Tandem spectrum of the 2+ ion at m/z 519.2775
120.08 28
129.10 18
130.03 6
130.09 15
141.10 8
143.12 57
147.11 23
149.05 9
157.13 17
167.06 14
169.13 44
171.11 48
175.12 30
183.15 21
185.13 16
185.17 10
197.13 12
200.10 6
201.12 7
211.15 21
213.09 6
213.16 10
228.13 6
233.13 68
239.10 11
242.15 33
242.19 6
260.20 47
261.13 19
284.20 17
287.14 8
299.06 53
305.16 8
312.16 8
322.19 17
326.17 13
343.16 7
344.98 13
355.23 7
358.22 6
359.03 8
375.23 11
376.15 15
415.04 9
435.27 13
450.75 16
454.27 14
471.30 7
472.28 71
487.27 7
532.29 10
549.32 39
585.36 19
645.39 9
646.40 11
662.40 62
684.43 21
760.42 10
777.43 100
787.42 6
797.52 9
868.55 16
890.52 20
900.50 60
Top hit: M[Oxidation]LDINLFR
Estimated confidence: 99%
Modified residues: oxidation on M1
Monoisotopic mass: 1036.5376 Da
Explained intensity: 34%
Measured neutral mass: 1036.540 Da
Peak labels: y6 at 777.43 | a2 at 233.13 | y5 at 662.40 | y4 at 549.32 | y1 at 175.12 | immonium F at 120.08 | y7 at 890.52 | b2 at 261.13 | y2 at 322.19 | b3 at 376.15 | y3 at 435.27 | b2-CH4SO at 197.13 | y4-NH3 at 532.29 | b3-CH4SO at 312.16 | y2-NH3 at 305.16 | internal DIN at 343.16

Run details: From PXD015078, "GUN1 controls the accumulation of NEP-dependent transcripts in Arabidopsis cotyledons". Sample from Arabidopsis thaliana. Recorded for this sample: strain: Col-0; genotype: wild type; material: seedlings (cotyledons); treatment: none (no lincomycin); time: 6 days after sowing; extract: soluble protein fraction. The peptides result from digestion with trypsin. Instrument used: Q Exactive.